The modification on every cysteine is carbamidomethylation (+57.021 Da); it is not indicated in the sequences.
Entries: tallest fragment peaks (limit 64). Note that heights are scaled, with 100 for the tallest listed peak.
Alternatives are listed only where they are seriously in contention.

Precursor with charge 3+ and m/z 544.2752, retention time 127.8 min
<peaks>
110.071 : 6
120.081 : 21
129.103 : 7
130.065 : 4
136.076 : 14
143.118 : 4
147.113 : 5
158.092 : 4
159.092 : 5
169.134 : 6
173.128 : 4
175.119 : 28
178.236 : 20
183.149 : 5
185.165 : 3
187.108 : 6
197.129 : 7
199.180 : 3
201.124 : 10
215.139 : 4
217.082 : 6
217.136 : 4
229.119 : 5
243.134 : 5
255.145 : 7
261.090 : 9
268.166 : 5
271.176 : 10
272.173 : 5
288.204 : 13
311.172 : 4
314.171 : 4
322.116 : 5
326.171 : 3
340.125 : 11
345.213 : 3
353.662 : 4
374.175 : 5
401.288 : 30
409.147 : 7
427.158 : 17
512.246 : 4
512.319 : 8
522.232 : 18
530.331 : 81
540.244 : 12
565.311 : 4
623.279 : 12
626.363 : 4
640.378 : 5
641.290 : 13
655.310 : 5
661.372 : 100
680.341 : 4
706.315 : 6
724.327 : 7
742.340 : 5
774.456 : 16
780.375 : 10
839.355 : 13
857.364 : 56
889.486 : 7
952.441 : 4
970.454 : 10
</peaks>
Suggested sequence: DSHSLTTN[Deamidated]IMEILR
Chance of being right: 99%
Mass error: +0.3 ppm; Backbone bonds with an ion: 11 of 13; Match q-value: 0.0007; Species: Homo sapiens; Neutral mass: 1629.804 Da
Ion assignments:
* 110.071 = immonium H
* 158.092 = y1-NH3
* 173.128 = internal-SL-CO
* 175.119 = y1
* 197.129 = internal-LT-H2O
* 201.124 = internal-SL
* 215.139 = internal-LT
* 217.082 = internal-TN[Deamidated]
* 229.119 = internal-N[Deamidated]I
* 243.134 = internal-EI
* 261.090 = internal-ME
* 271.176 = y2-NH3
* 288.204 = y2
* 322.116 = b3-H2O
* 340.125 = b3
* 374.175 = internal-IME
* 401.288 = y3
* 409.147 = b4-H2O
* 427.158 = b4
* 512.246 = a5
* 512.319 = y4-H2O
* 522.232 = b5-H2O
* 530.331 = y4
* 540.244 = b5
* 623.279 = b6-H2O
* 641.290 = b6
* 661.372 = y5
* 724.327 = b7-H2O
* 742.340 = b7
* 774.456 = y6
* 839.355 = b8-H2O
* 857.364 = b8
* 889.486 = y7
* 952.441 = b9-H2O
* 970.454 = b9

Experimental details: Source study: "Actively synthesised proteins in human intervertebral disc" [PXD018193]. The biological material was derived from Homo sapiens. Conditions of this sample: material: nucleus pulposus; treatment: ex vivo explant culture with heavy arginine and lysine in hypoxia (1% oxygen); time: 7 days; medium: arginine- and lysine-free alpha-MEM with 10% dialysed FBS, Arg6 and Lys4. Digest: trypsin. Fragmentation by HCD; spectra measured on Orbitrap Fusion Lumos.